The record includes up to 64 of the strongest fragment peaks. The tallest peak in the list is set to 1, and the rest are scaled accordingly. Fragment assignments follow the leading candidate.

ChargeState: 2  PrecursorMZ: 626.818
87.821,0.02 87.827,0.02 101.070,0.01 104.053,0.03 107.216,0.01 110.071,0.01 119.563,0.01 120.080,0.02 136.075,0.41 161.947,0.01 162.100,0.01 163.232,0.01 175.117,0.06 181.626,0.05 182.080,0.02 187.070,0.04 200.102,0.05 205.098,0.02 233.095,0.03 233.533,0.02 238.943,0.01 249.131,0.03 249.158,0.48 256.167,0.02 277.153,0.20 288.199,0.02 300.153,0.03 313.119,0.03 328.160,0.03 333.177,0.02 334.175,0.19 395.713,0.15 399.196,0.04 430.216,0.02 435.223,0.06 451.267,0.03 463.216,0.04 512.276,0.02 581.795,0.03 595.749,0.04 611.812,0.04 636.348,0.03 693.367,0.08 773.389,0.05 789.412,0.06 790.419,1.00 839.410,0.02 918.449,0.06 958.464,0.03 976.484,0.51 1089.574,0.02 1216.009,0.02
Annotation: 175.117 is y1, 288.199 is y2, 451.267 is y3, 636.348 is y5, 693.367 is y6, 790.419 is y7, 395.713 is y7(2+), 976.484 is y9, 1089.574 is y10, 277.153 is b2, 334.175 is b3, 463.216 is b4, 773.389 is y7-17, 958.464 is y9-18, 249.158 is a2, 435.223 is a4, 187.070 is internal GE, 300.153 is internal LGE, 101.070 is immonium Q, 136.075 is immonium Y
Potential peptides: {"YLGEPGGQYLR": 0.99}
Chemical formula: C57H85N15O17
Calculated monoisotopic mass: 1251.6248 Da
Intensity explained: 80%
Stretches of unproven order: G7-Q8

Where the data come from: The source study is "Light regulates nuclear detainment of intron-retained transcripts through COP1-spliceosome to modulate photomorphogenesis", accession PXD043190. The biological source of the sample is Arabidopsis thaliana. Conditions of this sample: genotype: DCS3 overexpression (HA tag); treatment: immunoprecipitation bait DCS3 (HA tag). The peptides come from proteins digested with trypsin. Measured on Orbitrap Fusion (HCD).